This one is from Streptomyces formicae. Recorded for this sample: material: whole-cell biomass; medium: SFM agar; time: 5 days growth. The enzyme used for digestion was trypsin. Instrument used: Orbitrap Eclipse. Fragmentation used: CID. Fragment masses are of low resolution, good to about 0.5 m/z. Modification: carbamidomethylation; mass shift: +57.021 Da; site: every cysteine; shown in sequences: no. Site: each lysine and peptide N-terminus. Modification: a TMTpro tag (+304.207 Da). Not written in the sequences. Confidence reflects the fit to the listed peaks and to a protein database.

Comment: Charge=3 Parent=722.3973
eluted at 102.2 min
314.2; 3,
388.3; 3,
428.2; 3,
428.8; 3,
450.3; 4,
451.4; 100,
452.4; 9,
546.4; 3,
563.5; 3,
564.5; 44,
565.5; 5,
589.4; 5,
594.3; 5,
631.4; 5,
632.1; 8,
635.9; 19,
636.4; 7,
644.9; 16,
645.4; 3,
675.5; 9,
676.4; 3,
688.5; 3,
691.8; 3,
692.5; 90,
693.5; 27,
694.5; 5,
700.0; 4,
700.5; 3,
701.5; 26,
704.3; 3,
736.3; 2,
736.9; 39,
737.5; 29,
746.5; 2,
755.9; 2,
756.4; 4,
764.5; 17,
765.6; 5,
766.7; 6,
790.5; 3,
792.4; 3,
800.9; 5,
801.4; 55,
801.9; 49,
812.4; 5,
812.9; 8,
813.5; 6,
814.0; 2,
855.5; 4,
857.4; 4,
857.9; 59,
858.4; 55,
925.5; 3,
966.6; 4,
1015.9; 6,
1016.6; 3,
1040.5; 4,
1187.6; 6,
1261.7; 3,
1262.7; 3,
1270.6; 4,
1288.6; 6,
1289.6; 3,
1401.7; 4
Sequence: GWFTEDFTLAELK
Match probability: 99%
Could also be: none close
Modifications: only the fixed ones | Chemical formula: C90[13C]14H155N17[15N]4O28 | Calculated mass: 2164.1702 Da | Mass error: -0.0 ppm | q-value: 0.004 | Precursor neutral mass: 2164.170 Da | Residues the ladder does not order: G1-E5
What each peak is:
- y1+, 451.4
- y2+, 564.5
- y3+, 693.5
- y4+, 764.5
- y7++, 563.5
- b5+, 925.5
- b6+, 1040.5
- b7+, 1187.6
- b7++, 594.3
- b8+, 1288.6
- b8++, 644.9
- b9+, 1401.7
- b9++, 701.5
- b10++, 736.9
- b11++, 801.4
- b12++, 857.9
- y2-H2O+, 546.4
- y3-H2O+, 675.5
- y4-H2O+, 746.5
- b8-H2O+, 1270.6
- b8-H2O++, 635.9
- b9-H2O++, 692.5
- b11-H2O++, 792.4
- y1+ isotope, 452.4
- y2+ isotope, 565.5
- y3+ isotope, 694.5
- y4+ isotope, 765.6
- b8+ isotope, 1289.6